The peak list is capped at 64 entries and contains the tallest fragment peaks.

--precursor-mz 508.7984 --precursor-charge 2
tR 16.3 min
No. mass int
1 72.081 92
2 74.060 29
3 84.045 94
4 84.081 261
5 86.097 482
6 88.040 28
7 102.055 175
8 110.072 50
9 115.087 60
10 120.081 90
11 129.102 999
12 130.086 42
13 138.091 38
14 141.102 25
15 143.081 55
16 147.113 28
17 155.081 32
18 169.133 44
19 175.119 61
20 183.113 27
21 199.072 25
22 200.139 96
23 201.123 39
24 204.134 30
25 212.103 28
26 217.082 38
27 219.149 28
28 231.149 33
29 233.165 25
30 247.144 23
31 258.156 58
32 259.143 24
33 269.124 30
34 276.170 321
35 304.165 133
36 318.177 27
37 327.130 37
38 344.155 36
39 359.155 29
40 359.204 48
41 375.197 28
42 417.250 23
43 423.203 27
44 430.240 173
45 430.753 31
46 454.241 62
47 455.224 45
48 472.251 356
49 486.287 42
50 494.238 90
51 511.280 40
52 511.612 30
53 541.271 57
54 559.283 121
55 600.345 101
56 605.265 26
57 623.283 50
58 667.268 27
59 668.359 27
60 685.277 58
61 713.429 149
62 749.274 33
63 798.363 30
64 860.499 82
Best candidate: (+57.02)-VFIKPGNGK (0.90)
Chemical formula: C47H77N13O12
Precursor error: +0.8 ppm
Share of listed intensity explained: 61%
Bond coverage: 8 of 8
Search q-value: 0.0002
Measured neutral mass: 1015.582 Da
Explained peaks: y1 at 147.113, y2 at 204.134, y3 at 318.177, y4 at 375.197, y5 at 472.251, y6 at 600.345, y7 at 713.429, y8 at 860.499, y8^2 at 430.753, b2 at 304.165, b3 at 417.250, y1-17 at 130.086, y5-17 at 455.224, a1 at 129.102, a2 at 276.170, int PG at 155.081, int PGN at 269.124, imm. V at 72.081, imm. K-17 at 84.081, imm. L/I at 86.097, imm. F at 120.081

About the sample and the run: Experimental condition: method: data-dependent acquisition. Digestion: trypsin. Fragmentation used: HCD.